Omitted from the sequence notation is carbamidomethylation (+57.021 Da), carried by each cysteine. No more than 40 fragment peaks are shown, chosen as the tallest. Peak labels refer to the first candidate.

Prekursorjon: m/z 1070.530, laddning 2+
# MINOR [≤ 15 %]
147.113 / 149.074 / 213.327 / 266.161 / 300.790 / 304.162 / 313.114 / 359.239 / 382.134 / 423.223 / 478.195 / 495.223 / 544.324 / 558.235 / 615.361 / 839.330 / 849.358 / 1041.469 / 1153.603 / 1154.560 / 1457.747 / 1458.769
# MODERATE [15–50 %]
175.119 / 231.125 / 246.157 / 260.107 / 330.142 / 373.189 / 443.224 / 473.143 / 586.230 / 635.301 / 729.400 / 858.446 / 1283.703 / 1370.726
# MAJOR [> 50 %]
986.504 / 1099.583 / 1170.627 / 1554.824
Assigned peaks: y15 at 1554.824; y11 at 1170.627; y9 at 986.504; y10 at 1099.583; y8 at 858.446; y12 at 1283.703; b5 at 586.230; y1 at 175.119; y7 at 729.400; y13 at 1370.726; y2 at 246.157; internal SD[Dehydrated]QC at 473.143; internal SD[Dehydrated]Q at 313.114; y3 at 359.239; a5 at 558.235; y5 at 544.324; y6 at 615.361; b11 at 1154.560; y11-NH3 at 1153.603; b10 at 1041.469; b8-H2O at 839.330
Putative IDs:
  ISD[Dehydrated]QCPSSLAIQENANALAR, 60%
  IS[Dehydrated]DQCPSSLAIQENANALAR, 25%
The site of the modification is ambiguous.
Source protein: Fructose-bisphosphate aldolase B (Aldob, P00884); Residues: 154-173; Taxon: Rattus norvegicus; Observed mass: 2139.045 Da

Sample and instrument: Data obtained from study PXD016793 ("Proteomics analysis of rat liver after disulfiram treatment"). Source organism: Rattus norvegicus. Conditions of this sample: strain: Sprague-Dawley; material: liver; treatment: disulfiram; dose: 100 mg/kg body weight; medium: standard diet; time: 12 weeks. The digesting enzyme was trypsin. Spectra were recorded on Q Exactive using HCD fragmentation.